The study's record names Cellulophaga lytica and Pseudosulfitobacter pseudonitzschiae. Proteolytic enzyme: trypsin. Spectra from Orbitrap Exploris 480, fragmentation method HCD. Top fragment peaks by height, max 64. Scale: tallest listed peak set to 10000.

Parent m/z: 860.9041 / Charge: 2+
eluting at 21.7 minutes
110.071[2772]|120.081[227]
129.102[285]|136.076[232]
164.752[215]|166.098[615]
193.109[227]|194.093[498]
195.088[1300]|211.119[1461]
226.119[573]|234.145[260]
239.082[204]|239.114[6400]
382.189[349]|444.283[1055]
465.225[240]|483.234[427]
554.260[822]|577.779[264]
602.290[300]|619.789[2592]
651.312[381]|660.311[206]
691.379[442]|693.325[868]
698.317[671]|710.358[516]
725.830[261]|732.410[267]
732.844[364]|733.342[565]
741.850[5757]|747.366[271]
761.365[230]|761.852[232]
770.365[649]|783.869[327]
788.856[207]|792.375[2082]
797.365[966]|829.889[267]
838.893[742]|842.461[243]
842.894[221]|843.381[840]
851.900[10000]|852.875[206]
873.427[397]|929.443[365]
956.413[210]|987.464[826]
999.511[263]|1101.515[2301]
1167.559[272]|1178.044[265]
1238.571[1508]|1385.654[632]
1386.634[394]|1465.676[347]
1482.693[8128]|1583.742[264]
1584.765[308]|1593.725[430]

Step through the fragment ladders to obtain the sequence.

Precursor: m/z 860.9041; charge: 2+; neutral mass: 1719.794 Da.

Reading from the C-terminal end, the y series starts at water plus a proton (19.018):
y 554.260: +535.242 = an unread stretch
y 710.358: +156.098 = R
y 873.427: +163.069 = Y
y 987.464: +114.037 = N
y 1101.515: +114.051 = N
y 1238.571: +137.056 = H
y 1385.654: +147.083 = F
y 1482.693: +97.039 = P
y 1583.742: +101.049 = T
Step from the final y ion to the whole peptide (MH+): 137.06 = H

b ladder, starting at 1.007 for a proton, read from the N-terminus:
b2 239.114: +238.107 = possibly H + T (order not shown)
b4 483.234: +244.120 = possibly F + P, or L/I + M (order not shown)
b 1167.559: +684.325 = an unread stretch
From the final b ion to the whole peptide (MH+ minus water): 535.23 = an unread stretch

From these steps alone: HTPFHNNYR{535.242}.

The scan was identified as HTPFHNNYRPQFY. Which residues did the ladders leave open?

The gap of 535.242 is PQFY, calculated 535.243.
Total: 1719.791 Da calculated, 1719.794 Da from the precursor.

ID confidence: 99%
Peak assignments: imm H at 110.071 | imm F at 120.081 | imm Y at 136.076 | a_2 at 211.119 | internal PQ at 226.119 | b_2 at 239.114 | internal PFH at 382.189 | b_4-H2O at 465.225 | b_4 at 483.234 | y_4 at 554.260 | b_5-H2O at 602.290 | y_9++ at 619.789 | y_10++ at 693.325 | y_5 at 710.358 | y_11-NH3++ at 733.342 | y_11++ at 741.850 | b_12-H2O++ at 761.365 | b_12-NH3++ at 761.852 | b_12++ at 770.365 | y_12-NH3++ at 783.869 | y_12++ at 792.375 | prec-H2O++ at 851.900 | y_6 at 873.427 | y_7 at 987.464 | y_8 at 1101.515 | b_9 at 1167.559 | y_9 at 1238.571 | y_10 at 1385.654 | y_11-NH3 at 1465.676 | y_11 at 1482.693 | y_12 at 1583.742